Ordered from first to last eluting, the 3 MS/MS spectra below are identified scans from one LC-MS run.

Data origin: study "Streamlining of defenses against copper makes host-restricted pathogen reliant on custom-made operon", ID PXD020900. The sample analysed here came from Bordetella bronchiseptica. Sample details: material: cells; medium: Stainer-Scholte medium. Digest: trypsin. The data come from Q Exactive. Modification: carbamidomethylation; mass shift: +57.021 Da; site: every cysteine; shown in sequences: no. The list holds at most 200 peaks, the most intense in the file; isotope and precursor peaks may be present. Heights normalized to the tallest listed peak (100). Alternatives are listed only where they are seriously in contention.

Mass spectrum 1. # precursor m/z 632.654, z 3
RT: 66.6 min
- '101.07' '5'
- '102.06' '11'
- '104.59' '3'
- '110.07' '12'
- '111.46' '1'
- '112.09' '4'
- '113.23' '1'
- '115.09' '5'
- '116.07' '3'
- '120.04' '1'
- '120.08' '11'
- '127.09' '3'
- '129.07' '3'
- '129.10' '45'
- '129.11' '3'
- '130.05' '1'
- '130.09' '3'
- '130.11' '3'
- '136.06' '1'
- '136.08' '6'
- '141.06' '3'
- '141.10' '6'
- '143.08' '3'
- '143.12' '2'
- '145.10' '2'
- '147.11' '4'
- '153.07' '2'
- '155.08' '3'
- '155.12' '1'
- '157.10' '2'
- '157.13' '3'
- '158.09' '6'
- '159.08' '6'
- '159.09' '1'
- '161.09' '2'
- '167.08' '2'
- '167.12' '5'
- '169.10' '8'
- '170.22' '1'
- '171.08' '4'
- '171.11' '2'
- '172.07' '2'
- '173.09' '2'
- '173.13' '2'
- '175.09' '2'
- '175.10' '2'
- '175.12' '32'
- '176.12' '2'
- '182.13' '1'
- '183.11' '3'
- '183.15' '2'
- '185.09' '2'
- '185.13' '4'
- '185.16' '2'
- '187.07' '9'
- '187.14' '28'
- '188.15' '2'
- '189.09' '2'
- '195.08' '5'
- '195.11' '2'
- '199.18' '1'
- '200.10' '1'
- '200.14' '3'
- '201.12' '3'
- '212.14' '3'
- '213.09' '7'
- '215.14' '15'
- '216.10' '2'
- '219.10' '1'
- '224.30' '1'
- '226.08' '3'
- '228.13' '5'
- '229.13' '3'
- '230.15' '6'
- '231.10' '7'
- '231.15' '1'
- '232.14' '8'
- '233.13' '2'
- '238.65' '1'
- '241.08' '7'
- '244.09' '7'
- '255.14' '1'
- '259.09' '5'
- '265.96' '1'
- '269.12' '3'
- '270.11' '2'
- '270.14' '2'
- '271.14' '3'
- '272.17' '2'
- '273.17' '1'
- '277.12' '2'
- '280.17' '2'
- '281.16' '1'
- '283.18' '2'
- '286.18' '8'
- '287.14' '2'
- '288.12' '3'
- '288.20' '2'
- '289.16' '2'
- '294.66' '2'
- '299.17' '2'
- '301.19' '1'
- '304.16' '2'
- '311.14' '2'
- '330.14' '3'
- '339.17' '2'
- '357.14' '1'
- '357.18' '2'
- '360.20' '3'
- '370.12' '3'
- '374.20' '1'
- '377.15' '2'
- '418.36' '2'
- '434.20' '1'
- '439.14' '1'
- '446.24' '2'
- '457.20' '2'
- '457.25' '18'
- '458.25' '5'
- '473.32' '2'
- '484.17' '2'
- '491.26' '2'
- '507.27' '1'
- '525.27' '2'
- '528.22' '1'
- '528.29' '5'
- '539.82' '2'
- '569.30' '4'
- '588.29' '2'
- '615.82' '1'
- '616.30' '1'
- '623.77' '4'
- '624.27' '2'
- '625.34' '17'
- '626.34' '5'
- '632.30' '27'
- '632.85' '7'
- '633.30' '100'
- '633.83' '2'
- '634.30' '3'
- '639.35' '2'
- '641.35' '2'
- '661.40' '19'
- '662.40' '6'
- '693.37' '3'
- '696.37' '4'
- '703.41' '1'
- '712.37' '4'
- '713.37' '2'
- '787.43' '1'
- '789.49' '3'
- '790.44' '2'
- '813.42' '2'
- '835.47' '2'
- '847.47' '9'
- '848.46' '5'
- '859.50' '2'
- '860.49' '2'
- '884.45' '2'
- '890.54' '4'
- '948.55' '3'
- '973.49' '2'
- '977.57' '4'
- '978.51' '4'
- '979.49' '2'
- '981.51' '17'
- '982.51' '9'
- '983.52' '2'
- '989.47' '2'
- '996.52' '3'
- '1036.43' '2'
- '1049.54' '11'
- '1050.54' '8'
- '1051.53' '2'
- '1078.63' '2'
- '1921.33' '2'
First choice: EEENIATKPATSPAPAGGR - very strong
Backbone bonds with an ion: 12 of 18
Species: Bordetella bronchiseptica
Order not shown by the fragments: E3-I5, A6-K8, P9-A10
Ions assigned:
  102.06 a1
  112.09 R-17 immonium
  129.11 R immonium
  158.09 y1-17
  175.12 y1
  176.12 y1 13C
  229.13 y5^2
  231.10 a2
  232.14 y2
  241.08 b2-18
  259.09 b2
  270.14 PAT internal
  283.18 ATK-18 internal
  286.18 IAT internal
  289.16 y3
  299.17 NIA internal
  301.19 ATK internal
  339.17 ENI-18 internal
  357.18 ENI internal
  360.20 y4
  370.12 b3-18
  457.25 y5
  458.25 y5 13C
  484.17 b4-18
  491.26 y11^2
  525.27 PATSPA internal
  528.29 y6
  625.34 y7
  626.34 y7 13C
  641.35 y14^2
  712.37 y8
  713.37 y8 13C
  813.42 y9
  981.51 y11
  982.51 y11 13C
  983.52 y11 13C2

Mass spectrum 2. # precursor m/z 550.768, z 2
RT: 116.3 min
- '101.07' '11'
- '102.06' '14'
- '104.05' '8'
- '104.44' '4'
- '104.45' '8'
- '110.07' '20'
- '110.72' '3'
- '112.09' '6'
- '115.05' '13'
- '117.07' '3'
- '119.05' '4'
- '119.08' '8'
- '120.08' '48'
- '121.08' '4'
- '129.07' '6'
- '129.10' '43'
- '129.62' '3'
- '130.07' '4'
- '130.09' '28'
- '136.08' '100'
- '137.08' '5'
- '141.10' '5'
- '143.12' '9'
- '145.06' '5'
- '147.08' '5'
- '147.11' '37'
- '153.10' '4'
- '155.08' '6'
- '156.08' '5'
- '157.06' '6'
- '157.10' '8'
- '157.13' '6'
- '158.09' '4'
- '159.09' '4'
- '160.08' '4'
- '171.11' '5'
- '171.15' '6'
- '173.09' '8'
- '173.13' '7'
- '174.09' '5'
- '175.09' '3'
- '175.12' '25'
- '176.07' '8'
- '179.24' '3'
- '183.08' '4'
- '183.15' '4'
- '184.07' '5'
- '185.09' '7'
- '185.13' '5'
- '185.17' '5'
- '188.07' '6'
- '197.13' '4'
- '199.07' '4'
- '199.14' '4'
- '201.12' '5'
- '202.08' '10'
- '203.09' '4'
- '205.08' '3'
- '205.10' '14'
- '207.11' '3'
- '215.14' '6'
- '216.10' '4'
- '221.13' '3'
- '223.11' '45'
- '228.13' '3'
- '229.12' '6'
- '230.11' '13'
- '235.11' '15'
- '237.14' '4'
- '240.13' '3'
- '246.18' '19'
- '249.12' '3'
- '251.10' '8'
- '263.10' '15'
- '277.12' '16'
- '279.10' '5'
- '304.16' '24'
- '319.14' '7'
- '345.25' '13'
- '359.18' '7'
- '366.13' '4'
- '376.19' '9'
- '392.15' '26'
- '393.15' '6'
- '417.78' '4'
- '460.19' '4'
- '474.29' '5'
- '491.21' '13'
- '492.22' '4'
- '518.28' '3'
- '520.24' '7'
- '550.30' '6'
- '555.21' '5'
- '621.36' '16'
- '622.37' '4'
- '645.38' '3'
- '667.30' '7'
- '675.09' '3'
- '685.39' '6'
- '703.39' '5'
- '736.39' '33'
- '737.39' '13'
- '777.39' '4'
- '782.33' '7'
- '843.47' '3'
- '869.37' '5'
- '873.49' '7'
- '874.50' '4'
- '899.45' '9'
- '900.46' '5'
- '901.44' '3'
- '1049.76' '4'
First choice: GGSYDFEVVK - very strong
Backbone bonds with an ion: 8 of 9
Species: Bordetella bronchiseptica
Order not shown by the fragments: none
Ions assigned:
  102.06 E immonium
  115.05 b2
  120.08 F immonium
  121.08 F immonium 13C
  129.10 y1-18
  130.09 y1-17
  136.08 Y immonium
  137.08 Y immonium 13C
  147.11 y1
  174.09 a3
  184.07 b3-18
  202.08 b3
  246.18 y2
  345.25 y3
  366.13 SYD internal
  376.19 FEV internal
  392.15 DFE internal
  393.15 DFE internal 13C
  474.29 y4
  491.21 DFEV internal
  492.22 DFEV internal 13C
  555.21 YDFE internal
  621.36 y5
  622.37 y5 13C
  736.39 y6
  737.39 y6 13C
  899.45 y7
  900.46 y7 13C

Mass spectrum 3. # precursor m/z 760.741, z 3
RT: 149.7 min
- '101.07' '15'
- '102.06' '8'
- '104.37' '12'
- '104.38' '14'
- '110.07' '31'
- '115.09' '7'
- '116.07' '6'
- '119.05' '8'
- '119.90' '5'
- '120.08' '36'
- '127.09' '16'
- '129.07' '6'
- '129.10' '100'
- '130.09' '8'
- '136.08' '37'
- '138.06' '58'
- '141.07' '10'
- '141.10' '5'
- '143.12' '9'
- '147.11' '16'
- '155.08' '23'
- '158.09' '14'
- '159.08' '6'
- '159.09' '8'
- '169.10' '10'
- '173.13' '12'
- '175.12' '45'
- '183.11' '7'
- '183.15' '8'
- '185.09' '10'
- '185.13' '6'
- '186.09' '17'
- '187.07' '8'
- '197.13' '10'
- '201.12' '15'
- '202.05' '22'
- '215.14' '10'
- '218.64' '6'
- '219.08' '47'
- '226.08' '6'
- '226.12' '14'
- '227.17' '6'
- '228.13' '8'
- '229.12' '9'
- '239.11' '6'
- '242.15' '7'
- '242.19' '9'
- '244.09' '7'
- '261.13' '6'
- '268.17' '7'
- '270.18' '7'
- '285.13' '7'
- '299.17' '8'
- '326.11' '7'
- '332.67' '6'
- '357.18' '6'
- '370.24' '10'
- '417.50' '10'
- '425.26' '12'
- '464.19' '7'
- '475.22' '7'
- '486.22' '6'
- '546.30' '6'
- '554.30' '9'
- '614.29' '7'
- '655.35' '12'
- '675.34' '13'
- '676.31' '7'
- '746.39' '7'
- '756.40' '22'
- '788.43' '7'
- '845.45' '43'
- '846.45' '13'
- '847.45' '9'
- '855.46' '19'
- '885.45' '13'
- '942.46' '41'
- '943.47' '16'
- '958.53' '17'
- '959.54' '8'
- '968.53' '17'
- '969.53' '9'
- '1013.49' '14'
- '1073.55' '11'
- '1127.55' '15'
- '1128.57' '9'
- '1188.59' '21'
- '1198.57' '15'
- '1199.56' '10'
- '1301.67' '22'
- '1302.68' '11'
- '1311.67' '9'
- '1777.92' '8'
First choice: LKQLEQDILANAGETTEHLR via the M+1 peak - very strong
Backbone bonds with an ion: 14 of 19
Species: Bordetella bronchiseptica
Order not shown by the fragments: L1-K2, L4-D7, H18-L19
Ions assigned:
  101.07 Q immonium
  102.06 E immonium
  110.07 H immonium
  158.09 y1-17
  175.12 y1
  242.19 b2
  299.17 LAN internal
  357.18 QDI internal
  370.24 b3
  425.26 y3
  486.22 LEQD internal
  554.30 y4
  655.35 y5
  756.40 y6
  855.46 b7
  885.45 y7
  942.46 y8
  943.47 y8 13C
  968.53 b8
  969.53 b8 13C
  1013.49 y9
  1127.55 y10
  1198.57 y11
  1199.56 y11 13C
  1311.67 y12